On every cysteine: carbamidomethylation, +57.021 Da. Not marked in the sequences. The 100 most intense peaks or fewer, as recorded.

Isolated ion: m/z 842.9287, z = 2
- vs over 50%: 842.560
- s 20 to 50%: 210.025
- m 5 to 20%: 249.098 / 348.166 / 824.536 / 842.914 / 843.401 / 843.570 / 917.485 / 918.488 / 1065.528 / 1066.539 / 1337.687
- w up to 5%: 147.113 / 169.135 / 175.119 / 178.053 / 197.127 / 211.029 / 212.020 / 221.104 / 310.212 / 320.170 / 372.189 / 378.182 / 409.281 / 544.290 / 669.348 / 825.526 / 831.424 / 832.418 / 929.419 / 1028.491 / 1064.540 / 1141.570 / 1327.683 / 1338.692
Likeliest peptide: [Gln->pyro-Glu]-QHVPVLVNEDMVGHK
Estimated probability: 0.90
Molecular formula: C74H117N21O22S
Theoretical neutral mass: 1683.8403 Da
Precursor mass error: +1.5 ppm
Backbone bonds with an ion: 6 of 14
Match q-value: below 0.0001
Source protein: Small ribosomal subunit protein uS19 (rpsS, Q9HWD9)
Taxon: Pseudomonas aeruginosa
Matched peaks: 147.113 y1 | 929.419 y8 | 1028.491 y9 | 1141.570 y10 | 1337.687 y12 | 669.348 y12²⁺ | 249.098 b2 | 348.166 b3 | 544.290 b5 | 221.104 a2 | 320.170 a3 | 169.135 int(VP-CO) | 197.127 int(VP) | 310.212 int(PVL) | 409.281 int(VPVL) | 1338.692 y12 13C

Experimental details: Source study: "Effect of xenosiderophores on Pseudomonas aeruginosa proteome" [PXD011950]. The analysed material came from Pseudomonas aeruginosa PAO1. The study asks how Pseudomonas aeruginosa changes its proteome when it senses siderophores made by other microbes (xenosiderophores). PAO1 was grown under iron starvation with or without different xenosiderophores, and cell lysates were analysed by shotgun proteomics in biological triplicates. Cells lysed by sonication; protein precipitated with ammonium acetate in methanol, reduced, alkylated and digested with trypsin; nanoLC-MS/MS on an EASY-nLC 1000 with a Q Exactive Plus, label-free shotgun proteomics. Conditions of this sample: strain: PAO1; material: cell lysate; medium: iron-starvation medium. The protease here was trypsin.